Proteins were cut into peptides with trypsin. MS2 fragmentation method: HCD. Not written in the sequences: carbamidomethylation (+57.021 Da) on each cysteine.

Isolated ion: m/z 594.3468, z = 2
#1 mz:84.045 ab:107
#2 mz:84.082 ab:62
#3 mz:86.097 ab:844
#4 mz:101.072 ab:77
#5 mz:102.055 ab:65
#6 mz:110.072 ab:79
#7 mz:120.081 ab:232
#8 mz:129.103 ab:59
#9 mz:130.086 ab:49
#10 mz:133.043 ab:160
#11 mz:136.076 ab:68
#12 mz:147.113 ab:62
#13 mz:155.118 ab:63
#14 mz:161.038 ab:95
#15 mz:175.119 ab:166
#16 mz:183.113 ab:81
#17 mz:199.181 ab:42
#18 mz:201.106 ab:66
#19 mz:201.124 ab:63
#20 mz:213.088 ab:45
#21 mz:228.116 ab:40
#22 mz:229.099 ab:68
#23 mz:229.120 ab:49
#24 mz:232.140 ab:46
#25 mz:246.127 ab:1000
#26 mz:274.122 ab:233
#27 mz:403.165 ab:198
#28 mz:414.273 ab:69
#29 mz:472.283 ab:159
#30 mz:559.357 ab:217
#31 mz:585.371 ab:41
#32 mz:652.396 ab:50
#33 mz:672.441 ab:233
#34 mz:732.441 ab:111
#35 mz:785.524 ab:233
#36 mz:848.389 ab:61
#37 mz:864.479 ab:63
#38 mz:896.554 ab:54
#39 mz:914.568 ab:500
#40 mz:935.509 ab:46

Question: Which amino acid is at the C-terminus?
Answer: Residue: arginine (R).

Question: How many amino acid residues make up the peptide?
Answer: The peptide has 10 residues.

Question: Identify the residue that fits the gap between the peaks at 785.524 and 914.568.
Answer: The difference is 129.044, which corresponds to glutamate (E), residue mass 129.043.

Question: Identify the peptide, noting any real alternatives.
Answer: CIELLSALIR [99%]

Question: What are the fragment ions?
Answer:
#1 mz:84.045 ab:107 [immonium E-H2O]
#2 mz:84.082 ab:62 [?]
#3 mz:86.097 ab:844 [immonium L/I]
#4 mz:101.072 ab:77 [?]
#5 mz:102.055 ab:65 [immonium E]
#6 mz:110.072 ab:79 [?]
#7 mz:120.081 ab:232 [?]
#8 mz:129.103 ab:59 [?]
#9 mz:130.086 ab:49 [?]
#10 mz:133.043 ab:160 [a_1]
#11 mz:136.076 ab:68 [?]
#12 mz:147.113 ab:62 [?]
#13 mz:155.118 ab:63 [?]
#14 mz:161.038 ab:95 [?]
#15 mz:175.119 ab:166 [y_1]
#16 mz:183.113 ab:81 [internal LS-H2O]
#17 mz:199.181 ab:42 [?]
#18 mz:201.106 ab:66 [?]
#19 mz:201.124 ab:63 [internal LS]
#20 mz:213.088 ab:45 [?]
#21 mz:228.116 ab:40 [?]
#22 mz:229.099 ab:68 [?]
#23 mz:229.120 ab:49 [?]
#24 mz:232.140 ab:46 [?]
#25 mz:246.127 ab:1000 [a_2]
#26 mz:274.122 ab:233 [b_2]
#27 mz:403.165 ab:198 [b_3]
#28 mz:414.273 ab:69 [?]
#29 mz:472.283 ab:159 [?]
#30 mz:559.357 ab:217 [y_5]
#31 mz:585.371 ab:41 [?]
#32 mz:652.396 ab:50 [?]
#33 mz:672.441 ab:233 [y_6]
#34 mz:732.441 ab:111 [?]
#35 mz:785.524 ab:233 [y_7]
#36 mz:848.389 ab:61 [?]
#37 mz:864.479 ab:63 [?]
#38 mz:896.554 ab:54 [y_8-H2O]
#39 mz:914.568 ab:500 [y_8]
#40 mz:935.509 ab:46 [?]

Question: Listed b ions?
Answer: b2 and b3.

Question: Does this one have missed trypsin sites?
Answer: Zero missed sites.